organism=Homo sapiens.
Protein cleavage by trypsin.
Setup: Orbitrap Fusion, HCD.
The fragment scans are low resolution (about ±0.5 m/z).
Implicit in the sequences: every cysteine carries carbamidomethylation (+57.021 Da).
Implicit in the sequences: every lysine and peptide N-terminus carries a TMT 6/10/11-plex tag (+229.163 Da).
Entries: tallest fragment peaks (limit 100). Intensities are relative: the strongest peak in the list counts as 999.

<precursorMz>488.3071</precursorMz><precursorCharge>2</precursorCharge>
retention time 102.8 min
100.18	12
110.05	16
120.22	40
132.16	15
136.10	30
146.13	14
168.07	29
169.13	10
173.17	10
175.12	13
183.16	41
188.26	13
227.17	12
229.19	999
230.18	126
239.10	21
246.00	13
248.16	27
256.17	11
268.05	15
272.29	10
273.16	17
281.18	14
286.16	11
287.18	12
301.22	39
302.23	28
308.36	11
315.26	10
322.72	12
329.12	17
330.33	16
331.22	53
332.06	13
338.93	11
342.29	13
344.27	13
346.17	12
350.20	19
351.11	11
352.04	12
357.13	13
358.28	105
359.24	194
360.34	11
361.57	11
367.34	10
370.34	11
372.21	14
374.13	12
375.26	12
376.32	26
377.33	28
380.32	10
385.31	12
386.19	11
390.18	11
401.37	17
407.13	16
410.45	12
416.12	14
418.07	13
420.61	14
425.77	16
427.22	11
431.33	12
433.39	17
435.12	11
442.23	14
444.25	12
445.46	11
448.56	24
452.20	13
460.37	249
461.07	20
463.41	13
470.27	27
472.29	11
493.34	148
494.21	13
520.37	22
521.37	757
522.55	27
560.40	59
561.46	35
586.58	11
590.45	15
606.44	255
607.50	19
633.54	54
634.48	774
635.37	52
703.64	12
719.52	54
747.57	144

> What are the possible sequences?
AGYIIPL, strong, 95%

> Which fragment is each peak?
136.10 immonium Y
229.19 y2
301.22 b1
358.28 b2
493.34 a3
521.37 b3
522.55 b3 13C
606.44 a4
634.48 b4
635.37 b4 13C
719.52 a5
747.57 b5